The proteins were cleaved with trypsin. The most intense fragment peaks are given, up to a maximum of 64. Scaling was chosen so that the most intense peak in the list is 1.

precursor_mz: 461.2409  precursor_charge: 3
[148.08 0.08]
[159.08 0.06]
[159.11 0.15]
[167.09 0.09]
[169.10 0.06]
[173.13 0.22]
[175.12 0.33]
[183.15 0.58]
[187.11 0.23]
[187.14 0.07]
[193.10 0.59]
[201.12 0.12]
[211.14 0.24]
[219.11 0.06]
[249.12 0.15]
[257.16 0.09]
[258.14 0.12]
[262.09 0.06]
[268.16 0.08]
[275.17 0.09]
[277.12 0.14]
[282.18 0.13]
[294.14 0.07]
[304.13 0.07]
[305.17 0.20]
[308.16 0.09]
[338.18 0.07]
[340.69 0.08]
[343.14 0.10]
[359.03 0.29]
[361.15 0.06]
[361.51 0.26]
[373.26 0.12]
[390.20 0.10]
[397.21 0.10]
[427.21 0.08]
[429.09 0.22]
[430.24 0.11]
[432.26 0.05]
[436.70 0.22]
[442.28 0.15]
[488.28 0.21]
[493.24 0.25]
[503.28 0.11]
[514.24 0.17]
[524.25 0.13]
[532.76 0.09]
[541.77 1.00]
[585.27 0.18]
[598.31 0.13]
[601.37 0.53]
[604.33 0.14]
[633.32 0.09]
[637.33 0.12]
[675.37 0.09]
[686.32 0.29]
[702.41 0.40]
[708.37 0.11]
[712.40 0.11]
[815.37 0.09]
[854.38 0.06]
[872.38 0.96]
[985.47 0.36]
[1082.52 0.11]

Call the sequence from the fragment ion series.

The neutral mass of the precursor (m/z 461.2409, 3+) is 1380.701 Da.

y series read C-terminus first; origin at water plus a proton (19.018):
y1 175.12: +156.10 = R
y3 427.21: +252.09 = a gap that fits D + H (order open)
y4 514.24: +87.03 = S
y5 585.27: +71.03 = A
y6 686.32: +101.05 = T
y7 815.37: +129.05 = E
y8 872.38: +57.01 = G
y9 985.47: +113.09 = L/I
y10 1082.52: +97.05 = P
Difference between MH+ and the last y ion: 299.19 = a gap that this step does not resolve

The steps fix {299.19}PLGETAS{252.09}R, where a mass stands for residues that they leave open. L stands for leucine or isoleucine, which have the same mass.

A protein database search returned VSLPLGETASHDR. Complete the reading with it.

VSL accounts for the 299.19 gap (calc. 299.185).
HD accounts for the 252.09 gap (calc. 252.086).
The peptide's calculated mass is 1380.700 Da.

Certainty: 0.99
Matched peaks: AS internal (159.08), a2 (159.11), b2-18 (169.10), SL-28 internal (173.13), y1 (175.12), LP-28 internal (183.15), b2 (187.11), SL internal (201.12), LP internal (211.14), PLG internal (268.16), b3-18 (282.18), y10(3+) (361.51), PLGE internal (397.21), y3 (427.21), y8(2+) (436.70), y9(2+) (493.24), y4 (514.24), y10-18(2+) (532.76), y10(2+) (541.77), y5 (585.27), y11(2+) (598.31), y6 (686.32), y7 (815.37), y8-18 (854.38), y8 (872.38), y9 (985.47), y10 (1082.52)